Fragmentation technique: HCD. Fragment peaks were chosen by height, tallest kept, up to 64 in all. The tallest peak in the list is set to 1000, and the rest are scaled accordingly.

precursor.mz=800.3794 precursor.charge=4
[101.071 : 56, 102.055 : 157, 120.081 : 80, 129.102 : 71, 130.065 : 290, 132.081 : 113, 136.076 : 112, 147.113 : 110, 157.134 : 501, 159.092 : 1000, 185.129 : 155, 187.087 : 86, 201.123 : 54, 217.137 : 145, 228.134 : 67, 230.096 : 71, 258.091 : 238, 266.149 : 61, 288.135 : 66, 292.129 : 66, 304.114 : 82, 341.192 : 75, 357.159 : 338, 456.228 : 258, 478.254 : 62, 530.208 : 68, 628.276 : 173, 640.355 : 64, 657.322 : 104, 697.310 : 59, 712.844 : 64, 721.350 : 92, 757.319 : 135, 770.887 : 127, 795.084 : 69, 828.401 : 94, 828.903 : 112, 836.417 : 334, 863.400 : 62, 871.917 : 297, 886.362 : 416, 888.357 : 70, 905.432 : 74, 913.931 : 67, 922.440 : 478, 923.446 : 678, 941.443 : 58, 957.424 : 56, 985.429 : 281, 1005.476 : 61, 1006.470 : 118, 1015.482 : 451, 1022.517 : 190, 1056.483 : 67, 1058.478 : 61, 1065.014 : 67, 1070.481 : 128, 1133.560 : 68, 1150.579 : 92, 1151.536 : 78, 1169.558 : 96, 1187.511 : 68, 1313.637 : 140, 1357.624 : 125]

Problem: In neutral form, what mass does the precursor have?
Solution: The neutral mass is 3197.488 Da, from (m/z − 1.00728) × 4.

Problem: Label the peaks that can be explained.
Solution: imm. Q at 101.071, imm. E at 102.055, imm. F at 120.081, y(1)-H2O at 129.102, imm. Y at 136.076, y(1) at 147.113, a(2) at 157.134, imm. W at 159.092, b(2) at 185.129, int. VQ at 228.134, int. PC(cam)-CO at 230.096, int. PC(cam) at 258.091, y(5)-NH3++ at 288.135, int. QY at 292.129, int. TSD at 304.114, y(3) at 341.192, int. PC(cam)V at 357.159, int. PC(cam)VV at 456.228, y(4) at 478.254, int. PC(cam)VVGD at 628.276, b(6) at 640.355, y(11)++ at 657.322, y(12)-NH3++ at 712.844, y(12)++ at 721.350, y(13)++ at 770.887, y(14)++ at 828.401, y(14)++ iso1 at 828.903, y(7) at 836.417, y(15)-NH3++ at 863.400, y(15)++ at 871.917, y(8)-H2O at 905.432, y(16)-NH3++ at 913.931, y(16)++ at 922.440, y(8) at 923.446, b(9) at 941.443, y(17)-H2O++ at 1006.470, y(17)++ at 1015.482, y(9) at 1022.517, y(18)++ at 1065.014, b(10) at 1070.481, y(10)-NH3 at 1133.560, y(10) at 1150.579, b(11)-H2O at 1151.536, b(11) at 1169.558, y(11) at 1313.637

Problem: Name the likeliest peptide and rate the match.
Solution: AIPC(cam)VVGDEEVWTSDVQYQVSPFNHGHK
How sure: confident, 99%

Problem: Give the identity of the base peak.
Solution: m/z 159.092, ion imm. W, the immonium ion of tryptophan.

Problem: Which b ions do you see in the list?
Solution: b2, b6, b9, b10 and b11.

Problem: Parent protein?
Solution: Delta-1-pyrroline-5-carboxylate dehydrogenase, mitochondrial (ALDH4A1, P30038), residues 63 to 90.